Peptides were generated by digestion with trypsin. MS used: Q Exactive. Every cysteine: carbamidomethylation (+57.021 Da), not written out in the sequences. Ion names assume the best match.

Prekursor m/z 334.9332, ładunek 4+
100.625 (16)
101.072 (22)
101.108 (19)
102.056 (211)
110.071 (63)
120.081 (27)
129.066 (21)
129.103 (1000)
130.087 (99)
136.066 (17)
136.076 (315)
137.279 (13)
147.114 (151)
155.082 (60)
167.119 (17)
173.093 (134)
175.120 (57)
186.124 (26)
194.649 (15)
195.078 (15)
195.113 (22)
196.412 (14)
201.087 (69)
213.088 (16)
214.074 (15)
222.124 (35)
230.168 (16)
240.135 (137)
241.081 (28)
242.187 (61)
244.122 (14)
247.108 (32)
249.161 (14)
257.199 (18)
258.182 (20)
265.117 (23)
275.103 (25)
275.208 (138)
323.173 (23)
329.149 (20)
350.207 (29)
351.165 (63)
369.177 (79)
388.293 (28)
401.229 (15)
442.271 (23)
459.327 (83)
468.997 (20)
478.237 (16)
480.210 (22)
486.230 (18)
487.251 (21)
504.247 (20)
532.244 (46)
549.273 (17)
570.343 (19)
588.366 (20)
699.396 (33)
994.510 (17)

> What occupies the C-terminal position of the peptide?
K, lysine.

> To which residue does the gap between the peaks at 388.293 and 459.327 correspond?
With a residue mass of 71.037, alanine (A) matches the gap of 71.034.

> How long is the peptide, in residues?
It has 11 residues.

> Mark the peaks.
101.07 (Imm-Q) | 101.11 (Imm-K) | 102.06 (Imm-E) | 129.10 (y1-H2O) | 130.09 (y1-NH3) | 136.08 (Imm-Y) | 147.11 (y1) | 173.09 (a2) | 194.65 (y3^2) | 201.09 (b2) | 230.17 (y4^2) | 257.20 (y2-H2O) | 258.18 (y2-NH3) | 275.21 (y2) | 350.21 (y6-NH3^2) | 388.29 (y3) | 459.33 (y4) | 588.37 (y5) | 699.40 (y6-NH3)

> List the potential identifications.
AEKEYQEALKK
Certainty: very high

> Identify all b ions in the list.
b2.

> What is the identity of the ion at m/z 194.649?
Peak m/z 194.649 -> y3^2: the last 3 residues (LKK), charge 2+.